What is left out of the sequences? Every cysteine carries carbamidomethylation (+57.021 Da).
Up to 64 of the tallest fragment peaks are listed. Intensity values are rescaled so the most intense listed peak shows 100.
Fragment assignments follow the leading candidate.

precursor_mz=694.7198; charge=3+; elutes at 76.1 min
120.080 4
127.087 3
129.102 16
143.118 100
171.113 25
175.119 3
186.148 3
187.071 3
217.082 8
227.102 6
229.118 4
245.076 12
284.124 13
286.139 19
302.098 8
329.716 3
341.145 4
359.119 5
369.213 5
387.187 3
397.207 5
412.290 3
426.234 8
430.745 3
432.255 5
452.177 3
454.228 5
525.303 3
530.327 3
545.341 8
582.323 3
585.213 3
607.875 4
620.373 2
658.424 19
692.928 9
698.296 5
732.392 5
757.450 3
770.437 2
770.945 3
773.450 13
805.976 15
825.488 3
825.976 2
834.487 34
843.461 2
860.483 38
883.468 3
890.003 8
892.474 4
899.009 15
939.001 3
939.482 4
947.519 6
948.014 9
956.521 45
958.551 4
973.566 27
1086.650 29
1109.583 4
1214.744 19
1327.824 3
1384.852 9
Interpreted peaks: y3 432.255, y4 545.341, y5 658.424, y5 2+ 329.716, y6 773.450, y7 860.483, y7 2+ 430.745, y8 973.566, y9 1086.650, y10 1214.744, y10 2+ 607.875, y11 1327.824, y12 1384.852, y12 2+ 692.928, y13 2+ 757.450, y14 2+ 805.976, y15 2+ 834.487, y16 2+ 899.009, y17 2+ 956.521, b2 171.113, b3 286.139, b7 698.296, b11 1109.583, y1-H2O 129.102, y7-NH3 843.461, y15-H2O 2+ 825.488, y15-NH3 2+ 825.976, y16-H2O 2+ 890.003, y17-H2O 2+ 947.519, y17-NH3 2+ 948.014, a2 143.118, internal-EG 187.071, internal-DE-CO 217.082, internal-PE 227.102, internal-ID 229.118, internal-DE 245.076, internal-EGP 284.124, internal-DEG 302.098, internal-GPEG 341.145, internal-PEGL 397.207, internal-GLKL 412.290, internal-PEGLK 525.303
What it could be:
1. GIDEGPEGLKLISDIIREK, probability 99%
Modified residues: none | Error: +0.4 ppm | Matched intensity: 88% | Protein: Glycerol-3-phosphate dehydrogenase 1-like protein (GPD1L, Q8N335) | Protein's organism: Homo sapiens | Residues the ladder does not order: G1-I2, R17-K19

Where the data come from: Source organism: Homo sapiens. The sample: clinical group: histologically normal; time: fetal; material: gut; extract: basic reversed-phase peptide fractionation; method: basic reversed-phase fractionation, LTQ Orbitrap Elite; fraction: 14. For digestion, trypsin was used. Precursor fragmentation: HCD.